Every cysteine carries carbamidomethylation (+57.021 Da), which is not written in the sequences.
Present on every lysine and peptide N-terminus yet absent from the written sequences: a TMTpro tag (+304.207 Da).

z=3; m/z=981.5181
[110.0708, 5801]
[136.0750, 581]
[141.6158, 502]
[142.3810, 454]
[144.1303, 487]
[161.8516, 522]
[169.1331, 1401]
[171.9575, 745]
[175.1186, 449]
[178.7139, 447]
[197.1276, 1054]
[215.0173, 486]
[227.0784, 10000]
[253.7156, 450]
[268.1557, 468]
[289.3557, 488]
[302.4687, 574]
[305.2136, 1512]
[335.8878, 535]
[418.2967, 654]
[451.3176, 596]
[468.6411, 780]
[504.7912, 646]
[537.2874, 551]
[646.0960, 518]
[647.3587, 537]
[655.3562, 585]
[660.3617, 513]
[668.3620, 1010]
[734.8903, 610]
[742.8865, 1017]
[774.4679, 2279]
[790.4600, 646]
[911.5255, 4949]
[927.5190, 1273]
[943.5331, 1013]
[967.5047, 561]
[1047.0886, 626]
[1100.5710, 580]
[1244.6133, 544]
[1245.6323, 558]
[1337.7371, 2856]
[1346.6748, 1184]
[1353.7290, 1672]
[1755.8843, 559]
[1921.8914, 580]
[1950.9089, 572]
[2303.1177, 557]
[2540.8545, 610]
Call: LQVEHPVTEM[+15.9949]ITGEDLVEWQLR
Est. probability: 0.90
Also possible: nothing close
PTMs: oxidation on M10
Molecular formula: C124[13C]7H209N31[15N]2O41S
Explained intensity: 39%
Bonds covered: 9 of 21
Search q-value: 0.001
Neutral mass: 2941.532 Da
Labelled peaks: imm H (110.0708), y1 (175.1186), intact tag (305.2136), b1 (418.2967), b6^2 (504.7912), b9-H2O^2 (660.3617), b10^2 (742.8865), b4 (774.4679), b5 (911.5255), y7 (943.5331), y10 (1244.6133), b9 (1337.7371)

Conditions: Protease used: trypsin. The measurements were made on Orbitrap Exploris 480. The peak lists were processed by MaxQuant, which moves fragments of known charge to their 1+ m/z.